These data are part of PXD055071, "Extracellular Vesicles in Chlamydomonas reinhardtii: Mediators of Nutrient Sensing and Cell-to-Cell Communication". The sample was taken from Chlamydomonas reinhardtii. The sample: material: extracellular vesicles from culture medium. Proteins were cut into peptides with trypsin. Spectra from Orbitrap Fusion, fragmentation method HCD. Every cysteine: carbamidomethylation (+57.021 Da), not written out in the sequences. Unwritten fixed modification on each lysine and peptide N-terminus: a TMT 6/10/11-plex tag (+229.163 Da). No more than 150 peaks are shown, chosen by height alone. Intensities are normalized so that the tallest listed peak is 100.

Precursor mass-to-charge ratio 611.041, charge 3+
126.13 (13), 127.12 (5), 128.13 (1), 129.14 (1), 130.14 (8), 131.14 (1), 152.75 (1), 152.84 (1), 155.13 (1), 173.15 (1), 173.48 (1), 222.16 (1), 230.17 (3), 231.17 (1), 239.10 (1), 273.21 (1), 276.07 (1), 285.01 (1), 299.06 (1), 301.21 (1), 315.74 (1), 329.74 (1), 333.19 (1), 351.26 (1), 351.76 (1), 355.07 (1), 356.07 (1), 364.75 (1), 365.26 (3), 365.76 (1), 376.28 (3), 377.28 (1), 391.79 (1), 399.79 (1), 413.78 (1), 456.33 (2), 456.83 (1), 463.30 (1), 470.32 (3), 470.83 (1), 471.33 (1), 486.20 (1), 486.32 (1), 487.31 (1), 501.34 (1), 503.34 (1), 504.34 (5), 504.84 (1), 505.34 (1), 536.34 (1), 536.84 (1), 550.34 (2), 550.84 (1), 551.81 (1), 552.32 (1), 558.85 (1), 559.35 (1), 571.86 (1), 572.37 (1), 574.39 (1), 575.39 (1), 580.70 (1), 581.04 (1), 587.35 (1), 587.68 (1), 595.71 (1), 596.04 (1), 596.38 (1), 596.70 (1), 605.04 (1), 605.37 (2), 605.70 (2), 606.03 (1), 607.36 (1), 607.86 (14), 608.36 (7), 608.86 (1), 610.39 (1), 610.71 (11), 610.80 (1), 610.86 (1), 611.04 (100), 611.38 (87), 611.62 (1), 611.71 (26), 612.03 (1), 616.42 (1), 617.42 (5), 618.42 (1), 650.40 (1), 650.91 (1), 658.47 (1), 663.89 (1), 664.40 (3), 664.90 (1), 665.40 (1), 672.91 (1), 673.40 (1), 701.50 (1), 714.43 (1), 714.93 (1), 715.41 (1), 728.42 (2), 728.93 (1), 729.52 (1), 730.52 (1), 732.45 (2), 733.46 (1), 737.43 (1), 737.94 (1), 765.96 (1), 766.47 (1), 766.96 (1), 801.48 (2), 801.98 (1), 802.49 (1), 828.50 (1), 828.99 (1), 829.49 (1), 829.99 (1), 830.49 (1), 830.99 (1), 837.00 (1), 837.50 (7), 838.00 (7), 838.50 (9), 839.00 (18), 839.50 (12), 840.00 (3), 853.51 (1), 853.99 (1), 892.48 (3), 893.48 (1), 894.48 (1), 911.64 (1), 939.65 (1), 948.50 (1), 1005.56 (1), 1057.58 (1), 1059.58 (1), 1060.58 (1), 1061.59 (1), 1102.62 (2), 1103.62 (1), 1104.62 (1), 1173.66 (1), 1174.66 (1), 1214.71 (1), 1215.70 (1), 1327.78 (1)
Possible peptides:
1) AKAPLCDIQK: 99%
Modifications: only the fixed ones; Molecular formula: C73[13C]12H146N17[15N]3O21S; Bonds covered: 9 of 9; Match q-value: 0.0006; Protein match: EGF-like domain-containing protein (CHLRE_12g489300v5, A0A2K3D287); Residues: 21-30; Organism: Chlamydomonas reinhardtii; Precursor neutral mass: 1830.101 Da; Specificity: one end was not made by the enzyme
Fragment assignments:
- y1, 376.28
- y2, 504.34
- y3, 617.42
- y4, 732.45
- y5, 892.48
- y6, 1005.56
- y7, 1102.62
- y7^2, 551.81
- y8, 1173.66
- y9^2, 765.96
- b1, 301.21
- b2, 658.47
- b2^2, 329.74
- b3^2, 365.26
- b4^2, 413.78
- b5, 939.65
- b5^2, 470.32
- b6^2, 550.34
- b7, 1214.71
- b7^2, 607.86
- b8, 1327.78
- b8^2, 664.40
- b9^2, 728.42
- y2-H2O, 486.32
- y2-NH3, 487.31
- y4-H2O, 714.43
- y4-NH3, 715.41
- a1, 273.21
- a3, 701.50
- p-H2O^3, 605.04
- p-NH3^3, 605.37
- p^3, 611.04
- internal CD, 276.07
- internal PLCD, 486.20
- cleaved tag, 230.17
- reporter, 126.13
- reporter, 127.12
- reporter, 128.13
- reporter, 129.14
- reporter, 130.14
- reporter, 131.14
- cleaved tag isotope, 231.17
- b3^2 isotope, 365.76
- y1 isotope, 377.28
- b5^2 isotope, 470.83
- b5^2 2nd isotope, 471.33
- y2 isotope, 505.34
- b6^2 isotope, 550.84
- p-NH3^3 isotope, 605.70
- b7^2 isotope, 608.36
- b7^2 2nd isotope, 608.86
- p^3 isotope, 611.38
- p^3 2nd isotope, 611.71
- y3 isotope, 618.42
- b8^2 isotope, 664.90
- b8^2 2nd isotope, 665.40
- b9^2 isotope, 728.93
- y4 isotope, 733.46
- y9^2 isotope, 766.47
- y9^2 2nd isotope, 766.96
- y5 isotope, 893.48
- y5 2nd isotope, 894.48
- y7 isotope, 1103.62
- y7 2nd isotope, 1104.62
- y8 isotope, 1174.66